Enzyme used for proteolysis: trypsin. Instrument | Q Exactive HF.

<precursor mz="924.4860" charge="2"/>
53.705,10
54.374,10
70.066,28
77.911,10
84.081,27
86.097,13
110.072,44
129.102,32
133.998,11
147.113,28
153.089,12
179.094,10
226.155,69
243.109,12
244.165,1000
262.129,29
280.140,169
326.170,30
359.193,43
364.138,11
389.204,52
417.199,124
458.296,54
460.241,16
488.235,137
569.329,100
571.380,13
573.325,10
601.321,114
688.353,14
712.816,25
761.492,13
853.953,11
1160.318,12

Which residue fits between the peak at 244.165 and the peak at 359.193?
Observed 115.028, residue mass 115.027, matched to aspartate (D).

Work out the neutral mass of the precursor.
1846.957 Da, which is the difference m/z − 1.00728 multiplied by 2.

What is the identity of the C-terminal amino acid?
It is lysine (K).

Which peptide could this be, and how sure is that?
AAHHAISTLFTEPIDPK
Confidence in the match: 99%
Not ruled out: none in contention

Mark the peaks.
147.113 is y1 | 244.165 is y2 | 359.193 is y3 | 569.329 is y5 | 280.140 is b3 | 417.199 is b4 | 488.235 is b5 | 601.321 is b6 | 688.353 is b7 | 129.102 is y1-H2O | 226.155 is y2-H2O | 262.129 is b3-H2O | 389.204 is a4 | 460.241 is a5 | 573.325 is a6 | 326.170 is internal-PID | 70.066 is P immonium | 84.081 is K-NH3 immonium | 86.097 is L/I immonium | 110.072 is H immonium